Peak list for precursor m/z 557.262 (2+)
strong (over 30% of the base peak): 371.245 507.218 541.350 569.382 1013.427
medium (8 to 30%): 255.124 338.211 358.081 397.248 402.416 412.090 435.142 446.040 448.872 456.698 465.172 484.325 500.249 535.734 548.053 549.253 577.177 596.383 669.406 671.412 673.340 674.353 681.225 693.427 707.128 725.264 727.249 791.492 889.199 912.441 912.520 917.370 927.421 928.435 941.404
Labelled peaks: 371.245 (y3 +PVR); 484.325 (y4 +L); 541.350 (y5 +G); 669.406 (y6 +Q); 912.441 (y7 +Y[Phospho]); 725.264 (b6-H2O)
Peptide call: SNY[Phospho]QGLPVR [about even] / S[Phospho]NYQGLPVR [about even]
Protein's organism: Homo sapiens
Neutral mass: 1112.509 Da

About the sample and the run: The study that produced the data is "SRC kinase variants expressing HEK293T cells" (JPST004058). Sample from Homo sapiens. Sample details: strain: HEK293T; material: cell lysate; extract: TiO2 phosphopeptide enrichment. The proteins were cleaved with trypsin.